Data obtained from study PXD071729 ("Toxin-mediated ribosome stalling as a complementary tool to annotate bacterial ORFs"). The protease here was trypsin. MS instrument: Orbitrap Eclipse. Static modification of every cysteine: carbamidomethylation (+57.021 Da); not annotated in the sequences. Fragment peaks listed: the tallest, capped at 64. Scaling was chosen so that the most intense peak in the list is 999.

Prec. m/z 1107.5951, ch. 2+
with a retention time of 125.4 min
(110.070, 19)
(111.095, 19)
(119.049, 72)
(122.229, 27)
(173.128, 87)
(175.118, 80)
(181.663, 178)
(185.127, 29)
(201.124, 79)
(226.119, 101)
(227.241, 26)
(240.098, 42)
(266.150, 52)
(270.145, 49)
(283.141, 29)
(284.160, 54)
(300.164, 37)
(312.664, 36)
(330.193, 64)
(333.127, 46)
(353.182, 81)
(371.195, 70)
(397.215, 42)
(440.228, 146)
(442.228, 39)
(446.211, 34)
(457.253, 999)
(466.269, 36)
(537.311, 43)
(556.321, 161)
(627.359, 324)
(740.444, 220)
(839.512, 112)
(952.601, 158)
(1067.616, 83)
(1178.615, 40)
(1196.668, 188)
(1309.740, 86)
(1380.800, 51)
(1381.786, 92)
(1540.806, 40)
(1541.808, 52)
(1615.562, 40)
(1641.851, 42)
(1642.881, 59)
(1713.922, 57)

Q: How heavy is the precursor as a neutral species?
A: Taking the proton mass 1.00728 off the m/z and then multiplying by 2 gives 2213.176 Da.

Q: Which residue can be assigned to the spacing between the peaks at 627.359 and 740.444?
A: The observed gap, 113.085, agrees with the residue mass of leucine or isoleucine (L/I), 113.084.

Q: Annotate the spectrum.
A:
175.118	y1
457.253	y4
556.321	y5
627.359	y6
740.444	y7
839.512	y8
952.601	y9
1067.616	y10
1196.668	y11
1309.740	y12
1380.800	y13
1540.806	y14
1641.851	y15
201.124	b2
440.228	y4-NH3
270.145	b3-H2O
371.195	b4-H2O
173.128	a2
185.127	int(LA)
226.119	int(PQ)
283.141	int(PQG)
446.211	int(LATC)
1541.808	y14 isotope

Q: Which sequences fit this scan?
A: SLSTLATCAIEDLVIAVPQGR - confident